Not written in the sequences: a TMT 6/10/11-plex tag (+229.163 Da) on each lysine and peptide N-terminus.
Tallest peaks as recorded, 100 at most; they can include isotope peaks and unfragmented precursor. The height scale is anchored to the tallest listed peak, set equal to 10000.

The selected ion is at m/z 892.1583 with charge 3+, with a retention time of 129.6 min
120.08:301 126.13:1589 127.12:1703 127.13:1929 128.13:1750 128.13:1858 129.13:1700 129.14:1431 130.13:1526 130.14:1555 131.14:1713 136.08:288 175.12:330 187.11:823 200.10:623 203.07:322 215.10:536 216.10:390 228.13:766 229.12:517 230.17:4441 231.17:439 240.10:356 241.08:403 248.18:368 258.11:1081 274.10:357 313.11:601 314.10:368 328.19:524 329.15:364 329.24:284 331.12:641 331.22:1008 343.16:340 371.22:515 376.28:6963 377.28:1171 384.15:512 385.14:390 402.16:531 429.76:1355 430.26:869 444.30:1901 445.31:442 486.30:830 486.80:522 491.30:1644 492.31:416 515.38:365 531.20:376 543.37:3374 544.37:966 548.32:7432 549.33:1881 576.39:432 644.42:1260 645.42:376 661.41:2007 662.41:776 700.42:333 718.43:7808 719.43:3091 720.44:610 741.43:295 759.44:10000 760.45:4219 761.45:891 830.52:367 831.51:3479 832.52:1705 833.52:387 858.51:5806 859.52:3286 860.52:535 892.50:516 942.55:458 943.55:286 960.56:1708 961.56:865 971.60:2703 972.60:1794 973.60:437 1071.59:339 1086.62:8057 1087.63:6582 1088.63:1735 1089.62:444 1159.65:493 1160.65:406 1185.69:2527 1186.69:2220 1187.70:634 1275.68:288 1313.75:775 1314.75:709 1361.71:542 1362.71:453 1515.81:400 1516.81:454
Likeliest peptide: TLVTDVLDVQSDAQELGLGDK
Match confidence: 99%
Backbone bonds with an ion: 18 of 20
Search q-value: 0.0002
Organism: Drosophila melanogaster
Fragment ions: 376.28 (y1), 491.30 (y2), 548.32 (y3), 661.41 (y4), 718.43 (y5), 831.51 (y6), 960.56 (y7), 1159.65 (y9), 1361.71 (y11), 331.22 (b1), 444.30 (b2), 543.37 (b3), 644.42 (b4), 759.44 (b5), 858.51 (b6), 971.60 (b7), 1086.62 (b8), 1185.69 (b9), 1313.75 (b10), 1515.81 (b12), 700.42 (y5-H2O), 942.55 (y7-H2O), 1071.59 (y8-NH3), 741.43 (b5-H2O), 515.38 (a3), 830.52 (a6), 187.11 (internal DV-CO), 200.10 (internal AQ), 203.07 (internal SD), 215.10 (internal DV), 216.10 (internal QS), 228.13 (internal VQ), 229.12 (internal LD), 240.10 (internal QE-H2O), 258.11 (internal QE), 274.10 (internal SDA), 313.11 (internal QSD-H2O), 328.19 (internal DVL), 329.15 (internal AQE), 331.12 (internal QSD), 343.16 (internal DVQ), 402.16 (internal QSDA), 230.17 (tag ion), 126.13 (reporter ion), 127.12 (reporter ion), 127.13 (reporter ion), 128.13 (reporter ion), 128.13 (reporter ion), 129.13 (reporter ion), 129.14 (reporter ion), 130.13 (reporter ion), 130.14 (reporter ion), 131.14 (reporter ion), 231.17 (tag ion+i), 377.28 (y1+i), 445.31 (b2+i), 492.31 (y2+i), 544.37 (b3+i), 549.33 (y3+i), 645.42 (b4+i), 662.41 (y4+i), 719.43 (y5+i), 720.44 (y5+2i), 760.45 (b5+i), 761.45 (b5+2i), 832.52 (y6+i), 833.52 (y6+2i), 859.52 (b6+i), 860.52 (b6+2i), 943.55 (y7-H2O+i), 961.56 (y7+i), 972.60 (b7+i), 973.60 (b7+2i), 1087.63 (b8+i), 1088.63 (b8+2i), 1089.62 (b8+3i), 1160.65 (y9+i), 1186.69 (b9+i), 1187.70 (b9+2i), 1314.75 (b10+i), 1362.71 (y11+i), 1516.81 (b12+i)

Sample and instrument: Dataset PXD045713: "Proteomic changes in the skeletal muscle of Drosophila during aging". Derived from Drosophila melanogaster. Sample details: run type: fraction series; strain: w1118; material: thorax (skeletal muscle), male; mixed conditions: age 1 week and 8 weeks; fraction: 15. The digesting enzyme was trypsin. Recorded with HCD fragmentation (instrument: Orbitrap Fusion).